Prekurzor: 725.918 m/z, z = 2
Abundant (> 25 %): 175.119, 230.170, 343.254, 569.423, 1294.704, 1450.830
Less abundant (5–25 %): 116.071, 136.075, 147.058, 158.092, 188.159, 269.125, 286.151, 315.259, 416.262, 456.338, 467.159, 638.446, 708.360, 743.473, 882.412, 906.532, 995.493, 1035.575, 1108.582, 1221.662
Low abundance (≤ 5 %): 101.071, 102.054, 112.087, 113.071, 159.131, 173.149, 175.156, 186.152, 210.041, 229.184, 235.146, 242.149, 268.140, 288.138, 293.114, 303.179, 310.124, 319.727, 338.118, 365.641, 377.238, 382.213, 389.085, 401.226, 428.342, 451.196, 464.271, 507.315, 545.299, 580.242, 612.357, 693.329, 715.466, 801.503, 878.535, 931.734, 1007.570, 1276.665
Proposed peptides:
1. [TMT6plex]-LILC[Propionamide]YEIQR, 99%
Modified residues: a TMT 6/10/11-plex tag on the N-terminus and propionamide on C4
Chemical formula: C63[13C]4H112N15[15N]O17S
Calculated mass: 1449.8217 Da
Explained intensity: 66%
Backbone bonds with an ion: 8 of 8
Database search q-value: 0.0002
Organism: Mus musculus
Measured neutral mass: 1449.821 Da
Stretches of unproven order: none
Peaks accounted for: 101.071 is imm. Q, 102.054 is imm. E, 112.087 is imm. R-NH3, 136.075 is imm. Y, 158.092 is y1-NH3, 175.119 is y1, 230.170 is tag ion, 242.149 is int IQ, 286.151 is y2-NH3, 288.138 is int LC[Propionamide], 293.114 is int YE, 303.179 is y2, 310.124 is int C[Propionamide]Y-CO, 315.259 is a1, 338.118 is int C[Propionamide]Y, 343.254 is b1, 416.262 is y3, 428.342 is a2, 456.338 is b2, 467.159 is int C[Propionamide]YE, 545.299 is y4, 569.423 is b3, 580.242 is int LC[Propionamide]YE, 743.473 is b4, 878.535 is a5, 882.412 is y6, 906.532 is b5, 995.493 is y7, 1035.575 is b6, 1108.582 is y8, 1450.830 is precursor

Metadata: The analysed material came from Mus musculus. Conditions of this sample: material: brain myelin; mixed conditions: wild type and FA2H knockout at 6, 13 and 17 months. For digestion, trypsin was used. Instrument | LTQ Orbitrap Velos. These are deconvoluted peaks, so an ion of higher charge, the precursor included, can appear at its 1+ m/z.